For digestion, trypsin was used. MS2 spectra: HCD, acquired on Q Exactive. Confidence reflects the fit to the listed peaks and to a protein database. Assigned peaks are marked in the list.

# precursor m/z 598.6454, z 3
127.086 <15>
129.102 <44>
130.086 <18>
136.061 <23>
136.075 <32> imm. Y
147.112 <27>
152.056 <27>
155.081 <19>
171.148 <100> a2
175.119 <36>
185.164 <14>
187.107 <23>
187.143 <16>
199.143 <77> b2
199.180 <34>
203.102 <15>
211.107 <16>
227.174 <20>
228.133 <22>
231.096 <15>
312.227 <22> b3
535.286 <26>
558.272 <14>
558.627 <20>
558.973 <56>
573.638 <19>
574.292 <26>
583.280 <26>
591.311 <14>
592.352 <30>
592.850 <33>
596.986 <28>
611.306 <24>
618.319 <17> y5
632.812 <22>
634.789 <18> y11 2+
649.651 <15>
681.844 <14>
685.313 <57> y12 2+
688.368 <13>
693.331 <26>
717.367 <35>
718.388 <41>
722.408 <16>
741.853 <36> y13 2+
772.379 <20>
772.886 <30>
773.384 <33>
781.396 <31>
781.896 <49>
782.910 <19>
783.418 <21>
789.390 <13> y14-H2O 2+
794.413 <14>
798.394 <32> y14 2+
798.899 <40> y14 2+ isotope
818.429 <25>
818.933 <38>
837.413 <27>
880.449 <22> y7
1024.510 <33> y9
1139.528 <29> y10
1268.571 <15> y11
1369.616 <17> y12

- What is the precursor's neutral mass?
  Result 1792.914 Da; calc: (m/z − 1.00728) × 3.

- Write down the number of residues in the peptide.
  Residues: 16.

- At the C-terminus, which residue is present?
  It is aspartate (D).

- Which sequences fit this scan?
  VVILTEDGSYVERAKD
Match probability: 0.99

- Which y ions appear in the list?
  y5, y7, y9, y10, y11, y12, y13 and y14.

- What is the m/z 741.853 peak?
  Ion y13 2+ is the peak at m/z 741.853: the last 13 residues (LTEDGSYVERAKD), charge 2+.

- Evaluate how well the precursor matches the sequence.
  Since the calculated m/z is 598.6475, the error works out to -3.5 ppm.

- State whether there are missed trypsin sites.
  2 altogether: after R13 and K15.